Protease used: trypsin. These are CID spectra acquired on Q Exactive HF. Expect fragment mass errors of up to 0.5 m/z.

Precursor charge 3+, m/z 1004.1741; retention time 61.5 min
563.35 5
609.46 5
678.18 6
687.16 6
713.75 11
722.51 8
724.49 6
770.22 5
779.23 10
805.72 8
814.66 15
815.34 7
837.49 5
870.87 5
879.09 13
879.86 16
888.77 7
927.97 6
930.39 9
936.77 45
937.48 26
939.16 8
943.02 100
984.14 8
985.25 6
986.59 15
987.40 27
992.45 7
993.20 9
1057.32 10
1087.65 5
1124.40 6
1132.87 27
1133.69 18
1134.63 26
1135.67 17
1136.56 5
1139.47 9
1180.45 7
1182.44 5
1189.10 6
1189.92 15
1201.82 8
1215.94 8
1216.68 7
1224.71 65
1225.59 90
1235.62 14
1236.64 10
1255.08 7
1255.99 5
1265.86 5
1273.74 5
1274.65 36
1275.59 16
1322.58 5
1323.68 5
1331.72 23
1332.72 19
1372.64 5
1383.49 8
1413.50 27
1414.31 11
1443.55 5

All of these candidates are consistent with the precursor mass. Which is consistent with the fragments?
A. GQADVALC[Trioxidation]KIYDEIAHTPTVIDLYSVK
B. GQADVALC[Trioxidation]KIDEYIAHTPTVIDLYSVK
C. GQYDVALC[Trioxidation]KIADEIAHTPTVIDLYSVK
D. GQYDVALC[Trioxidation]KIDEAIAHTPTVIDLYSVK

D fits best.

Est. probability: 90%
Matched peaks: {"609.46": "y5+", "724.49": "y6+", "837.49": "y7+", "1134.63": "y10+", "1235.62": "y11+", "1372.64": "y12+", "722.51": "y13++", "779.23": "y14++", "814.66": "y15++", "879.09": "y16++", "993.20": "y18++", "1057.32": "y19++", "1132.87": "y20++", "1189.10": "y21++", "1224.71": "y22++", "1274.65": "y23++", "1331.72": "y24++", "1413.50": "y25++", "563.35": "b5+", "1139.47": "b10+", "939.16": "b17++", "987.40": "b18++", "1087.65": "b20++", "1201.82": "b22++", "879.86": "b16-NH3++ or b16-H2O++", "930.39": "b17-NH3++ or b17-H2O++", "936.77": "y17++ or y8+", "1383.49": "b12+ or b25++", "1135.67": "y10+ isotope", "1236.64": "y11+ isotope"}